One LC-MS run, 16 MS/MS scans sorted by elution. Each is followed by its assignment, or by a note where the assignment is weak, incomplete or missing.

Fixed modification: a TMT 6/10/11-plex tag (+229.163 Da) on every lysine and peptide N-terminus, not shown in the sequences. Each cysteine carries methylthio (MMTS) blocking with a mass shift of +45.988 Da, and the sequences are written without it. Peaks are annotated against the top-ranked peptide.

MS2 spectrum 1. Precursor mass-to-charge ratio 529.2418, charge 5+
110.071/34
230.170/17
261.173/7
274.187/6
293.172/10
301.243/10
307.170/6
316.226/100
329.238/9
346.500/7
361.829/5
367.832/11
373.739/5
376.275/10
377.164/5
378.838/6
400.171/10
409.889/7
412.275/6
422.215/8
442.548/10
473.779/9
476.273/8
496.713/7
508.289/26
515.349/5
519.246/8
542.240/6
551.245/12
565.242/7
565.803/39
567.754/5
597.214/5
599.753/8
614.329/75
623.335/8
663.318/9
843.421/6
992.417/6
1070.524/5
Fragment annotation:
  376.275 y1 +K
  316.226 y3^2+ +VR
  373.739 y4^2+ +D
  473.779 y6^2+ +AE
  623.335 y9^2+ +PDS
  329.238 b1 +V
  476.273 b2 +M(+15.99)
  307.170 b3^2+ +H
  843.421 b5 +TQ(+0.98)
  422.215 b5^2+
  992.417 b6 +C
  496.713 b6^2+
  565.242 b7^2+ +H
  377.164 b7^3+
  515.349 y2-17
  508.289 y7-18^2+
  565.803 y8-18^2+
  614.329 y9-18^2+
  412.275 b2-64
  599.753 b8-98^2+
  301.243 a1
  110.071 imm H
  230.170 cleaved tag
Sequence: VM(+15.99)HTQ(+0.98)CHS(+79.97)TPDSAEDVRK (0.65)

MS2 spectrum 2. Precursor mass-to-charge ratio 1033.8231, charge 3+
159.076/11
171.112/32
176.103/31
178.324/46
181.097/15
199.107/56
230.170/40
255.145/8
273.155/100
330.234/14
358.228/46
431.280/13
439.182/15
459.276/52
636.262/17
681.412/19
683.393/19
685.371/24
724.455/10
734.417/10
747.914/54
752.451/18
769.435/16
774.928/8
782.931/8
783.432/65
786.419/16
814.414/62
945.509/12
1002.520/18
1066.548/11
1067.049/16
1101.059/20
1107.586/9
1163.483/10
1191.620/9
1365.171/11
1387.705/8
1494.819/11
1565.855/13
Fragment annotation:
  358.228 b1 +Q
  459.276 b2 +T
  685.371 b4 +PE
  814.414 b5 +E
  683.393 b8^2+ +PPK
  1494.819 b9 +E
  747.914 b9^2+
  1565.855 b10 +A
  783.432 b10^2+
  1002.520 b14^2+
  1066.548 b15^2+ +Q
  159.076 y2-18
  1101.059 b16-98^2+
  330.234 a1
  431.280 a2
  786.419 a5
  171.112 internal TP-28
  181.097 internal TP-18
  199.107 internal TP
  439.182 internal PPED
  681.412 internal EPPK
  752.451 internal PPKEA
  230.170 cleaved tag
  1067.049 b15^2+ iso1
Sequence: QTPEEPPKEAPPEDQS(+79.97)PTAEEPTG (0.85)
Chemical formula: C124[13C]8H206N29[15N]2O52P | Peptide ends: one end was not made by the enzyme

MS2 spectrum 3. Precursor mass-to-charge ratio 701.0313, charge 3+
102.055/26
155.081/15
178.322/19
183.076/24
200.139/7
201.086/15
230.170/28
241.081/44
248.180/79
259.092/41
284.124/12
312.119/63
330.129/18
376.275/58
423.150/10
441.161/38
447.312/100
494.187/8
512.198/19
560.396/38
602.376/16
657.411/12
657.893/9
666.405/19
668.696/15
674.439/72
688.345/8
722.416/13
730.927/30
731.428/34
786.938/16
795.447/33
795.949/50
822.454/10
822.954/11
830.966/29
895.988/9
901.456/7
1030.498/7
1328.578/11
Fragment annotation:
  376.275 y1 +K
  447.312 y2 +A
  560.396 y3 +L
  674.439 y4 +N
  1328.578 b10
  657.411 y4-17
  284.124 internal SN(-17.03)V
  312.119 internal AEE-18
  330.129 internal AEE
  102.055 imm E
  230.170 cleaved tag
Sequence: QAEEAEEQSN(-17.03)VNLAK (0.15); or QAEEAEEQ(-17.03)SNVNLAK (0.15); or Q(-17.03)AEEAEEQSNVNLAK (0.10)
Same sequence; the site is what is uncertain.

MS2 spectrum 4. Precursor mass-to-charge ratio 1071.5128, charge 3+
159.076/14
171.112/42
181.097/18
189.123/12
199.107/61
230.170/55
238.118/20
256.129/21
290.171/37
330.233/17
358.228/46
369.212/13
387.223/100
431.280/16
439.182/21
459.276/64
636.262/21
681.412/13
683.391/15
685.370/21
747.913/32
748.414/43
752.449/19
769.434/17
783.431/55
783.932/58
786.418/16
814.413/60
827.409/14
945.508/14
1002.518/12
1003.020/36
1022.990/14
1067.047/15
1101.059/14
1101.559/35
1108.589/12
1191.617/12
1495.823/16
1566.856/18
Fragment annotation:
  189.123 y2 +GI
  290.171 y3 +T
  387.223 y4 +P
  358.228 b1 +Q
  459.276 b2 +T
  685.370 b4 +PE
  814.413 b5 +E
  683.391 b8^2+ +PPK
  747.913 b9^2+ +E
  783.431 b10^2+ +A
  1002.518 b14^2+
  171.112 y2-18
  369.212 y4-18
  1101.059 b16-98^2+
  330.233 a1
  431.280 a2
  786.418 a5
  159.076 internal TG
  181.097 internal TP-18
  199.107 internal TP
  238.118 internal PTG-18
  256.129 internal PTG
  439.182 internal PPED
  681.412 internal EPPK
  752.449 internal PPKEA
  230.170 cleaved tag
  748.414 b9^2+ iso1
  783.932 b10^2+ iso1
  1101.559 b16-98^2+ iso1
Sequence: QTPEEPPKEAPPEDQS(+79.97)PTAEEPTGI (0.95)
Chemical formula: C130[13C]8H217N30[15N]2O53P | Peptide ends: one end was not made by the enzyme

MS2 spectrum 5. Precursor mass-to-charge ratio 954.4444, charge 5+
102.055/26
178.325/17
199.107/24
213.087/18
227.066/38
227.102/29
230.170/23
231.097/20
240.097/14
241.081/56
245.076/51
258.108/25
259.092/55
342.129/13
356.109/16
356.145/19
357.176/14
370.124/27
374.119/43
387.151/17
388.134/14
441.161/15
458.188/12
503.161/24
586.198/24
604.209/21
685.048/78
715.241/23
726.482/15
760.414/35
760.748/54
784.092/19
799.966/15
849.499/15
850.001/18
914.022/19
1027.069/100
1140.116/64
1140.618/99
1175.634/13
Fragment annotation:
  726.482 y4
  1175.634 y16^2+
  784.092 y16^3+
  102.055 imm E
  230.170 cleaved tag
Sequence: TEQVEEQY(+79.97)EEEEEAQEEEVQEEAPEPEEKPRPK (0.25); or T(+79.97)EQVEEQYEEEEEAQEEEVQEEAPEPEEKPRPK (0.15); or HEEQPAPAYEVHNRPLRASPWCCSCPSSDTFLSTKAR as its M+1 isotope (0.10)

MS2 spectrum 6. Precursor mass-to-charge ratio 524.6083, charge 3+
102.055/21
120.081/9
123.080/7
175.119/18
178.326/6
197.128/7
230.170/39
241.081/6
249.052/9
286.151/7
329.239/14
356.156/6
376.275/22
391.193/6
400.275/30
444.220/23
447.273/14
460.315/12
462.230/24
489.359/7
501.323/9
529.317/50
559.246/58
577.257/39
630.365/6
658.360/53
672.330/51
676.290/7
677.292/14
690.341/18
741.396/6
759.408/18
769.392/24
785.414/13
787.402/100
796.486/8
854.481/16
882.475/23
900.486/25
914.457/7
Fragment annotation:
  175.119 y1 +R
  391.193 y3 +SE
  462.230 y4 +A
  577.257 y5 +D
  690.341 y6 +L
  329.239 b1 +V
  400.275 b2 +A
  529.317 b3 +E
  769.392 b5 +Q(-17.03)E
  882.475 b6 +L
  286.151 y2-18
  444.220 y4-18
  559.246 y5-18
  672.330 y6-18
  785.414 y7-18
  914.457 y8-18
  501.323 a3
  741.396 a5
  854.481 a6
  241.081 internal EQ(-17.03)
  102.055 imm E
  230.170 cleaved tag
Sequence: VAEQ(-17.03)ELLDASER (0.70)

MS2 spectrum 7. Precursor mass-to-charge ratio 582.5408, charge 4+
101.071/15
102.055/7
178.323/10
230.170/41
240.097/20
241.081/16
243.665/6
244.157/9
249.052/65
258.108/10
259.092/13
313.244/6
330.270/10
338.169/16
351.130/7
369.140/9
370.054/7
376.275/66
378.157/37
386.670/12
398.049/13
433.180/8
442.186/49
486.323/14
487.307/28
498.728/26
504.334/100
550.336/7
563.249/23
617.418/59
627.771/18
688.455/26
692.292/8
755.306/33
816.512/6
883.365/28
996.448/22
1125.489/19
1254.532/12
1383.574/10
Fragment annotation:
  376.275 y1 +K
  487.307 b3 +VTG
  883.365 b6 +NDS(+79.97)
  996.448 b7 +L
  1125.489 b8 +E
  1254.532 b9 +E
  102.055 imm E
  230.170 cleaved tag
Sequence: VTGNDS(+79.97)LEESVHSMRK (0.45)

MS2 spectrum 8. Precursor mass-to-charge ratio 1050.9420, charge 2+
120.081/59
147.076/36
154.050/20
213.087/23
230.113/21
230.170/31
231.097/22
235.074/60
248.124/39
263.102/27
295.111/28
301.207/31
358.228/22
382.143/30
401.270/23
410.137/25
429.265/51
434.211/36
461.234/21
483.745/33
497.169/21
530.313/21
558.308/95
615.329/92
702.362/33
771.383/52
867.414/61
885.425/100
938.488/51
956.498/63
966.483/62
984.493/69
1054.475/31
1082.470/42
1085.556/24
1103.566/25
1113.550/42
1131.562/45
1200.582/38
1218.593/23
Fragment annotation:
  147.076 y1 +Q
  248.124 y2 +T
  301.207 b1 +A
  358.228 b2 +G
  429.265 b3 +A
  558.308 b4 +E
  615.329 b5 +G
  702.362 b6 +S
  1082.470 b9 +S(+79.97)NV
  230.113 y2-18
  231.097 y2-17
  771.383 b7-98
  885.425 b8-98
  984.493 b9-98
  1131.562 b10-98
  1218.593 b11-98
  401.270 a3
  530.313 a4
  1054.475 a9
  235.074 internal SM(+15.99)
  263.102 internal FD
  295.111 internal M(+15.99)F
  382.143 internal FSM(+15.99)
  410.137 internal M(+15.99)FD
  497.169 internal SM(+15.99)FD
  120.081 imm F
  230.170 cleaved tag
Sequence: AGAEGSS(+79.97)NVFSM(+15.99)FDQTQ (0.95)
Chemical formula: C82[13C]4H131N21[15N]O35PS | Peptide ends: one end was not made by the enzyme

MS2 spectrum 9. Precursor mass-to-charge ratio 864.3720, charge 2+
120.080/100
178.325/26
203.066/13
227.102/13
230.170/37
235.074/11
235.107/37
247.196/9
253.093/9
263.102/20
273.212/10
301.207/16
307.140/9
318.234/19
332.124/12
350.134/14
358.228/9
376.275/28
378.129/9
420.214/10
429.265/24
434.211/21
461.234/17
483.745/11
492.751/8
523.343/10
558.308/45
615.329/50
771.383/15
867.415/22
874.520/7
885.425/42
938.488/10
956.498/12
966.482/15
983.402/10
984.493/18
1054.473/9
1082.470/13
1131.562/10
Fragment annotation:
  301.207 b1 +A
  358.228 b2 +G
  429.265 b3 +A
  558.308 b4 +E
  615.329 b5 +G
  983.402 b8 +S(+79.97)SN
  1082.470 b9 +V
  263.102 y2-18
  771.383 b7-98
  885.425 b8-98
  984.493 b9-98
  1131.562 b10-98
  273.212 a1
  1054.473 a9
  235.107 internal FS
  120.080 imm F
  230.170 cleaved tag
Sequence: AGAEGS(+79.97)SNVFSMFD (0.50); or AGAEGSS(+79.97)NVFSMFD (0.40)
Same sequence; the site is what is uncertain.

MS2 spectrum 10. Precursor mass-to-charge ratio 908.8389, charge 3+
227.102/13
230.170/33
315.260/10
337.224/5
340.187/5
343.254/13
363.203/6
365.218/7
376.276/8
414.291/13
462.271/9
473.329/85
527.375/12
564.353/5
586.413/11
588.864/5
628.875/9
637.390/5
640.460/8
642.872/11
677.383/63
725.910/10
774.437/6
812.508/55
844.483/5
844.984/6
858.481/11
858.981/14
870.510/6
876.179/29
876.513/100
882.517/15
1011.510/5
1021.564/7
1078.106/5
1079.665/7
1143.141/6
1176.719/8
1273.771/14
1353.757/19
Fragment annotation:
  376.276 y1 +K
  473.329 y2 +P
  586.413 y3 +I
  812.508 y5 +PE
  1079.665 y8 +PAV
  1176.719 y9 +P
  588.864 y9^2+
  1273.771 y10 +P
  637.390 y10^2+
  343.254 b1 +I
  414.291 b2 +A
  527.375 b3 +I
  640.460 b4 +I
  628.875 y10-17^2+
  1353.757 b10-98
  677.383 b10-98^2+
  725.910 b11-98^2+
  774.437 b12-98^2+
  858.481 b14-98^2+
  315.260 a1
  876.179 prec-98^3+
  227.102 internal PE
  340.187 internal PEI
  363.203 internal PPPA
  365.218 internal PPAV
  462.271 internal PPPAV
  230.170 cleaved tag
  858.981 b14-98^2+ iso1
Sequence: IAIIT(+79.97)Q(+0.98)REESPPPAVPEIPK (0.90)
Chemical formula: C115[13C]8H205N26[15N]2O38P

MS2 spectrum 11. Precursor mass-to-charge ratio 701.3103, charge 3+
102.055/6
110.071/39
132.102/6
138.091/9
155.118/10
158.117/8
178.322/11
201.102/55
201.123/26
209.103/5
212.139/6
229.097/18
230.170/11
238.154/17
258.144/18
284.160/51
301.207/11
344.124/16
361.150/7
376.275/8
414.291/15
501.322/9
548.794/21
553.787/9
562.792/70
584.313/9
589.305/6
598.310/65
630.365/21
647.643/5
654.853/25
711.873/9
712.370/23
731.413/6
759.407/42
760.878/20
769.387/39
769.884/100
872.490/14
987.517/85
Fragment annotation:
  301.207 b1 +A
  414.291 b2 +I
  501.322 b3 +S
  630.365 b4 +E
  759.407 b5 +E
  872.490 b6 +L
  987.517 b7 +D
  562.792 b8^2+ +H
  598.310 b9^2+ +A
  654.853 b10^2+ +L
  711.873 b11^2+ +N
  769.387 b12^2+ +D
  553.787 b8-18^2+
  589.305 b9-18^2+
  760.878 b12-17^2+
  731.413 a5
  201.123 internal IS
  209.103 internal HA
  102.055 imm E
  110.071 imm H
  230.170 cleaved tag
Sequence: AISEELDHALNDM(+15.99)TS(+79.97)M (0.40); or AISEELDHALNDMT(+79.97)SM(+15.99) (0.30); or AISEELDHALNDM(+15.99)T(+79.97)SM (0.25)
Same sequence; the site is what is uncertain.

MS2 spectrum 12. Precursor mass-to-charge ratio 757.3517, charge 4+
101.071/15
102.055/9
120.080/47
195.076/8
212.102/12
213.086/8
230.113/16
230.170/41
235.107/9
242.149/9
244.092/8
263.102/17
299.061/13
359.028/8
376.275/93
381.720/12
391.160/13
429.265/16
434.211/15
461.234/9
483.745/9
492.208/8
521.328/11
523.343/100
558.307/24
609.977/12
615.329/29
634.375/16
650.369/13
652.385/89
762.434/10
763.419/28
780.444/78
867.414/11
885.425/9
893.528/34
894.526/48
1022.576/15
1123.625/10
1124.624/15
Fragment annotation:
  376.275 y1 +K
  523.343 y2 +F
  652.385 y3 +E
  780.444 y4 +Q
  893.528 y5 +I
  634.375 y3-18
  762.434 y4-18
  763.419 y4-17
  381.720 y4-18^2+
  212.102 internal QT-18
  230.113 internal QT
  235.107 internal FS
  242.149 internal QI
  244.092 internal EGG
  101.071 imm Q
  102.055 imm E
  120.080 imm F
  230.170 cleaved tag
  894.526 y5 iso1
Sequence: IEGGS(+79.97)S(+79.97)NVFSMFEQTQIQEFK as its M+2 isotope (0.30); or IEGGS(+79.97)S(+79.97)NVFSMFEQTQ(+0.98)IQEFK as its M+1 isotope (0.20); or IEGGSS(+79.97)NVFS(+79.97)MFEQTQIQEFK as its M+2 isotope (0.15); or IEGGS(+79.97)SNVFS(+79.97)MFEQTQIQEFK as its M+2 isotope (0.10)

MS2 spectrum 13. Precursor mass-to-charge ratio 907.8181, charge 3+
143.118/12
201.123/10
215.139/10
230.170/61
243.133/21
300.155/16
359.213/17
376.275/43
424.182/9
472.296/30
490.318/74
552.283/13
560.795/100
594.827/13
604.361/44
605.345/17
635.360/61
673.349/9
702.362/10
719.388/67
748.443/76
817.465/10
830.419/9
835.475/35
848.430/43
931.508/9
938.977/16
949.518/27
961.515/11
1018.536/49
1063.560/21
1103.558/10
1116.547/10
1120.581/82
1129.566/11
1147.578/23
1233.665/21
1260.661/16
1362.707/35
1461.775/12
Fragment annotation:
  376.275 y1 +K
  490.318 y2 +N
  605.345 y3 +N(+0.98)
  719.388 y4 +N
  848.430 y5 +E
  961.515 y6 +L
  1018.536 y7 +G
  1147.578 y8 +E
  1260.661 y9 +I
  359.213 b1 +E
  472.296 b2 +L
  635.360 b3 +Y
  748.443 b4 +L
  835.475 b5 +S
  949.518 b6 +N
  1063.560 b7 +N
  1120.581 b8 +G
  1233.665 b9 +I
  1362.707 b10 +E
  1461.775 b11 +V
  702.362 y4-17
  830.419 y5-18
  1129.566 y8-18
  817.465 b5-18
  931.508 b6-18
  1103.558 b8-17
  201.123 internal LS
  215.139 internal IE-28
  243.133 internal IE
  300.155 internal GIE
  230.170 cleaved tag
Sequence: ELYLSNNGIEVIEGLENN(+0.98)NK (0.55); or ELYLSNNGIEVIEGLEN(+0.98)NNK (0.40)
Same sequence; the site is what is uncertain.

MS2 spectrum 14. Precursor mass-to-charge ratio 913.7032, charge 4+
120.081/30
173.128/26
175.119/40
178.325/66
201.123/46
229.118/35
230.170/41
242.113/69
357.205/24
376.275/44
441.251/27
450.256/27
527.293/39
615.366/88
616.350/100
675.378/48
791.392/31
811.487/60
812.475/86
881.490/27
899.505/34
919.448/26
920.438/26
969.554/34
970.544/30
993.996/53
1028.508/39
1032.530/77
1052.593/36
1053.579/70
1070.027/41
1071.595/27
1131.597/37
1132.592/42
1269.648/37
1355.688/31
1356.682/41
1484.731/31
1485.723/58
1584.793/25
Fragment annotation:
  175.119 y1 +R
  675.378 y6
  919.448 y8 +ED
  1032.530 y9 +L
  1131.597 y10 +V
  1355.688 y12 +SH
  616.350 b4
  812.475 b6 +PV
  899.505 b7 +S
  970.544 b8 +A
  1071.595 b9 +T
  881.490 b7-18
  1053.579 b9-18
  120.081 imm F
  230.170 cleaved tag
  1132.592 y10 iso1
  1356.682 y12 iso1
Sequence: VTQ(+0.98)GPVSATVEVT(+79.97)SPTGFVQSHVLEDVSQSVR as its M+1 isotope (0.90)
Chemical formula: C152[13C]4H254N40[15N]O57P

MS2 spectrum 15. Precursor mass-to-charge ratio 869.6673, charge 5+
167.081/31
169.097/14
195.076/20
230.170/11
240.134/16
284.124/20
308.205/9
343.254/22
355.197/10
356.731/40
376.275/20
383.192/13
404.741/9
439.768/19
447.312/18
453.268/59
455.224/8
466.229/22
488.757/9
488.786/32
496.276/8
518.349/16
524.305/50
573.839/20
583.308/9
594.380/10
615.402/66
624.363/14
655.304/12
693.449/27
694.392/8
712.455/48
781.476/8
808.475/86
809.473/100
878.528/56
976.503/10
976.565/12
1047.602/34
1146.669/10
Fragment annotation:
  376.275 y1 +K
  447.312 y2 +A
  518.349 y3 +A
  615.402 y4 +P
  308.205 y4^2+
  712.455 y5 +P
  356.731 y5^2+
  976.503 y7 +PS(+79.97)
  488.757 y7^2+
  343.254 b1 +L
  594.380 b4 +PPG
  693.449 b5 +V
  808.475 b6 +D
  976.565 b8 +PA
  1047.602 b9 +A
  1146.669 b10 +V
  781.476 y6-98
  878.528 y7-98
  439.768 y7-98^2+
  169.097 internal PA
  240.134 internal PAA
  284.124 internal DPA
  383.192 internal VDPA
  455.224 internal PASAQ
  466.229 internal PPGVD
  496.276 internal PEGVL
  583.308 internal PEGVLS
  230.170 cleaved tag
  809.473 b6 iso1
Sequence: LPPGVDPAAVTSALSPEGVLSIQATPASAQAQLPS(+79.97)PPAAK as its M+1 isotope (0.50); or LPPGVDPAAVTSALSPEGVLSIQATPASAQAQ(+0.98)LPS(+79.97)PPAAK (0.15); or LPPGVDPAAVTSALSPEGVLSIQ(+0.98)ATPASAQAQLPS(+79.97)PPAAK (0.10); or LPPGVDPAAVTSALSPEGVLSIQATPASAQ(+0.98)AQLPS(+79.97)PPAAK (0.10)
Deamidation and a 13C precursor both add about 1 Da.

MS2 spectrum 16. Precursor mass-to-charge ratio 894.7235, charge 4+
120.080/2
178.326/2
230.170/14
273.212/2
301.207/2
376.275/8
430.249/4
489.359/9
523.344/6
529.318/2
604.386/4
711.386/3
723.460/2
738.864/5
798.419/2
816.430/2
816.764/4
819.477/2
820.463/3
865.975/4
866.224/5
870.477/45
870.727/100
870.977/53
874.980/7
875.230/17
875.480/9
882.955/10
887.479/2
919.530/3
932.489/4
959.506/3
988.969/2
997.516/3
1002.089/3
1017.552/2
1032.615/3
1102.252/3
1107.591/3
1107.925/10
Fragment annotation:
  376.275 y1 +K
  489.359 y2 +L
  604.386 y3 +N(+0.98)
  301.207 b1 +A
  430.249 b2 +E
  529.318 b3 +V
  816.430 b6 +AES
  711.386 b5-18
  798.419 b6-18
  738.864 b10-18^2+
  988.969 b14-18^2+
  273.212 a1
  230.170 cleaved tag
Sequence: AEVAESKCGDLEEELKIVT(+79.97)NN(+0.98)LK (0.45); or AEVAES(+79.97)KCGDLEEELKIVTNNLK as its M+1 isotope (0.30); or AEVAESKCGDLEEELKIVT(+79.97)NNLK as its M+1 isotope (0.10)

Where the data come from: Sample from Mus musculus. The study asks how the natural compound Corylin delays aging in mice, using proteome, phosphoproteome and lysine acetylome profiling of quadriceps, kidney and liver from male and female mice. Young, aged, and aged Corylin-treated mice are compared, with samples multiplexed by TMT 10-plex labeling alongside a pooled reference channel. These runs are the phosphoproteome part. Sample conditions: strain: C57BL/6J; material: quadriceps muscle; extract: TiO2 phosphopeptide enrichment (acetyl-lysine flow-through); sex: female; mixed groups: young, aged, aged + Corylin, pooled reference. The protease here was trypsin. The mass spectrometer was Orbitrap Fusion Lumos.